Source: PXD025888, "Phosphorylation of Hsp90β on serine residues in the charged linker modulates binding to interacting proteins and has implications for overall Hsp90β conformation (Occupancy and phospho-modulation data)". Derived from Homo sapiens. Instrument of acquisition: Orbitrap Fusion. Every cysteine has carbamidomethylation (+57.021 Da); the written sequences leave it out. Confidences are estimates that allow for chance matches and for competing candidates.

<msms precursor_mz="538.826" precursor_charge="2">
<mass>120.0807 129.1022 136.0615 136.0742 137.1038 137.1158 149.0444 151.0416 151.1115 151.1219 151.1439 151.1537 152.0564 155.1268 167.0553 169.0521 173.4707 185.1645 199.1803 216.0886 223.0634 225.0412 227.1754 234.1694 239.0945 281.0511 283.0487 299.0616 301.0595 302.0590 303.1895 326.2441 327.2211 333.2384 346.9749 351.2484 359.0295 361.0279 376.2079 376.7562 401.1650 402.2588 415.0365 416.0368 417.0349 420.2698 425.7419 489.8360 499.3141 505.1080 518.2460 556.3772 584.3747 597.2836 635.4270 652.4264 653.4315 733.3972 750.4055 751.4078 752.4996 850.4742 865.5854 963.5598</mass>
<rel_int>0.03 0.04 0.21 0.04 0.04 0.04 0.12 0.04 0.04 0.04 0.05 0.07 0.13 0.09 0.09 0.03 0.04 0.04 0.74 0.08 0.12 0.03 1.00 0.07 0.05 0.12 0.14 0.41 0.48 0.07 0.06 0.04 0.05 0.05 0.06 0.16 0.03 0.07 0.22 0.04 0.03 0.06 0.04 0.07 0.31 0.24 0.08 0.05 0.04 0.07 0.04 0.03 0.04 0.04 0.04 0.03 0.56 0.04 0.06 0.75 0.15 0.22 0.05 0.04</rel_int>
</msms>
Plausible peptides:
- ILVPK[+8.0142]S[+79.9663]PVK[+8.0142], probability 99%
Theoretical neutral mass: 1075.6377 Da
Protein: Chromodomain Y-like protein (CDYL, Q9Y232)
Neutral mass: 1075.637 Da
Order not fixed by the main ion series: P4-K5, P7-V8
Labelled peaks:
y1+: 155.1268
y3+: 351.2484
y4+: 518.2460
y6+: 751.4078
y6++: 376.2079
y7+: 850.4742
y7++: 425.7419
y8+: 963.5598
b2+: 227.1754
b3+: 326.2441
y1-H2O+: 137.1158
y3-H2O+: 333.2384
y4-H3PO4+: 420.2698
y5-H3PO4+: 556.3772
y6-H3PO4+: 653.4315
y6-H2O+: 733.3972
y6-H3PO4++: 327.2211
y7-H3PO4+: 752.4996
y7-H3PO4++: 376.7562
y8-H3PO4+: 865.5854
a2+: 199.1803
prec-H3PO4++: 489.8360
PK[+8.0142] internal: 234.1694
PK[+8.0142]S[+79.9663] internal: 401.1650
PK[+8.0142]S[+79.9663]PV internal: 597.2836